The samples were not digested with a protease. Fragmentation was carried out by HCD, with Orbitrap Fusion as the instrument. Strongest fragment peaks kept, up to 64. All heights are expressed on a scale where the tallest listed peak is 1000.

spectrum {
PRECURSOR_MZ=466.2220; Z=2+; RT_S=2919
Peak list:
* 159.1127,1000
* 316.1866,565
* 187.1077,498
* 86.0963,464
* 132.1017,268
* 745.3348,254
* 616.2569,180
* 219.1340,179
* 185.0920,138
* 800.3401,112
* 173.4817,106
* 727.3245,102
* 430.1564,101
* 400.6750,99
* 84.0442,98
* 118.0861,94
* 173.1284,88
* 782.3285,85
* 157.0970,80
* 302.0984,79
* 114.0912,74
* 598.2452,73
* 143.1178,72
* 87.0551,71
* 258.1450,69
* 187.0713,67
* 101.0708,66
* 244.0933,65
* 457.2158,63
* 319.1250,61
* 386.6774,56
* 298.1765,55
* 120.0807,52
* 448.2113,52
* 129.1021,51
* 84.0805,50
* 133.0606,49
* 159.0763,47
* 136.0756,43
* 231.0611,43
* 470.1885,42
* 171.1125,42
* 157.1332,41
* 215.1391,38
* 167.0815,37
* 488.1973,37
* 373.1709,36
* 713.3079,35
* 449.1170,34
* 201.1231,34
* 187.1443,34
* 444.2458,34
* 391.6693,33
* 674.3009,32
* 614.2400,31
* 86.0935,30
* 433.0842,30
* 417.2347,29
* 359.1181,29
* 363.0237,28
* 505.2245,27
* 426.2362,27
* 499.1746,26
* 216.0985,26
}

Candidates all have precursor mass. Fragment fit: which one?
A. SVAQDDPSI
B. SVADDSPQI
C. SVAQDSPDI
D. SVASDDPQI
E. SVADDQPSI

The peptide is SVADDQPSI (E).

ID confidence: 0.99
Assignments:
84.0442: imm(Q-NH3)
86.0963: imm(L/I)
101.0708: imm(Q)
114.0912: y1-H2O+
132.1017: y1+
143.1178: int. VA-CO
157.0970: int. PS-CO
159.0763: int. AD-CO
159.1127: a2+
167.0815: int. PS-H2O
171.1125: int. VA
185.0920: int. PS
187.0713: int. AD
187.1077: b2+
201.1231: y2-H2O+
216.0985: int. DQ-CO
219.1340: y2+
231.0611: int. DD
244.0933: int. DQ
258.1450: b3+
298.1765: y3-H2O+
302.0984: int. ADD
316.1866: y3+
359.1181: int. DDQ
373.1709: b4+
426.2362: y4-H2O+
430.1564: int. ADDQ
444.2458: y4+
457.2158: p-H2O++
470.1885: b5-H2O+
488.1973: b5+
598.2452: b6-H2O+
616.2569: b6+
674.3009: y6+
713.3079: b7+
727.3245: y7-H2O+
745.3348: y7+
782.3285: b8-H2O+
800.3401: b8+